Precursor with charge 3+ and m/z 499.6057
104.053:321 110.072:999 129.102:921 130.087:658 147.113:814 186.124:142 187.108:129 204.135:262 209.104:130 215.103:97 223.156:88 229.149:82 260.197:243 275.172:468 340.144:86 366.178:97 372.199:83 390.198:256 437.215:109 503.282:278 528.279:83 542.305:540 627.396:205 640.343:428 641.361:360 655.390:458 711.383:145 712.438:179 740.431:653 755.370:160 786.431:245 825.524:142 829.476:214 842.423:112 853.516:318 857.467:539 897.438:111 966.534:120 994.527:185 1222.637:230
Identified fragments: 104.053 is imm. M, 110.072 is imm. H, 129.102 is y1-18, 130.087 is y1-17, 147.113 is y1, 186.124 is y2-18, 187.108 is y2-17, 204.135 is y2, 209.104 is int AH, 275.172 is y3, 340.144 is int MAH, 366.178 is int HID, 372.199 is b3, 390.198 is y4, 437.215 is int AHID, 503.282 is y5, 542.305 is b5, 627.396 is a6, 640.343 is y6, 655.390 is b6, 711.383 is y7, 786.431 is b7, 829.476 is a8, 842.423 is y8, 857.467 is b8, 966.534 is a9, 994.527 is b9, 1222.637 is b11
Best hit: TRNIGIMAHIDAGK
Probability correct: 98%
PTMs: none | Chemical formula: C63H109N21O19S | Theoretical neutral mass: 1495.7929 Da | Matched intensity: 78% | Backbone bonds with an ion: 10 of 13 | Protein: Elongation factor G (fusA, P80868) | Protein's organism: Bacillus subtilis | Neutral mass: 1495.795 Da | Residues the ladder does not order: T1-N3, I4-G5

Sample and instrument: Organism of origin: Bacillus subtilis subsp. subtilis str. 168. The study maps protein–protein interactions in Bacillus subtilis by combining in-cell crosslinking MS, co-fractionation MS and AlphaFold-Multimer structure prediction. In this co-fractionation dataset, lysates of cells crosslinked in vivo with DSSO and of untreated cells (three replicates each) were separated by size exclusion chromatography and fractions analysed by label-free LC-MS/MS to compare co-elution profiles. The sample: strain: 168. Peptides were produced with trypsin as the protease. Instrument for these spectra: Q Exactive.